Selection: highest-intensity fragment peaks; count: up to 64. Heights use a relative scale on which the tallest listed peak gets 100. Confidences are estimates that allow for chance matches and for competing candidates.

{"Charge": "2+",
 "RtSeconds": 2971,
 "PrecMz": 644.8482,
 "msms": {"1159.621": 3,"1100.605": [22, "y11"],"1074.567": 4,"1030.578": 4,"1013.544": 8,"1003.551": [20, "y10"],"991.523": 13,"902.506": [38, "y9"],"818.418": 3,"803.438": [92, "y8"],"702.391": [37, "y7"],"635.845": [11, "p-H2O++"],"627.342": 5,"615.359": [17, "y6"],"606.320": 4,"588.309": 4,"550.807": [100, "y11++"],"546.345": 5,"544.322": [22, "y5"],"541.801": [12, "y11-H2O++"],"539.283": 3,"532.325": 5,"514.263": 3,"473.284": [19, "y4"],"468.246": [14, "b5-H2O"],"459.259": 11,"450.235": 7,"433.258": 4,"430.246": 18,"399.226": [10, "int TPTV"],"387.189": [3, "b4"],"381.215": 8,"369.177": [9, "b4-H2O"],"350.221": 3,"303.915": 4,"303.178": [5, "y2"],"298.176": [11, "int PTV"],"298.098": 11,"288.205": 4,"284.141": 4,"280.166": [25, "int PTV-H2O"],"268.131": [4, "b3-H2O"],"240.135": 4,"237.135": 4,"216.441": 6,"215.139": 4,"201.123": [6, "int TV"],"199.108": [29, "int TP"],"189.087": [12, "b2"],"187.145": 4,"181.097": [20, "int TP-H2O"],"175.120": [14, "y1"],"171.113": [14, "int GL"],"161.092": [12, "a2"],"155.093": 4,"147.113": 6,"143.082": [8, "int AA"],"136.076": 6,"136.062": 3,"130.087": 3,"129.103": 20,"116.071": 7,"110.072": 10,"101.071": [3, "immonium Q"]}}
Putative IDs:
#1 STPTVTSAAGLQR, secure, 99%
Modifications: none | Molecular formula: C53H93N17O20 | Theoretical neutral mass: 1287.6783 Da | Precursor error: +2.8 ppm | Explained intensity: 73% | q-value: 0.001 | From protein: Protein phosphatase 1 regulatory subunit 12A (Ppp1r12a, Q9DBR7) | Protein positions: 572-584 | Observed mass: 1287.682 Da | Cleavage: one end was not made by the enzyme | Stretches of unproven order: S1-T2, G10-L11

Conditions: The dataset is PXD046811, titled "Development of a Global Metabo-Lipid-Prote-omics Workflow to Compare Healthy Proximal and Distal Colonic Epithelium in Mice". This sample is of Mus musculus origin. Recorded for this sample: genotype: wild type; health: healthy. The digestion used trypsin. Acquisition details: instrument Q Exactive HF-X, fragmentation HCD.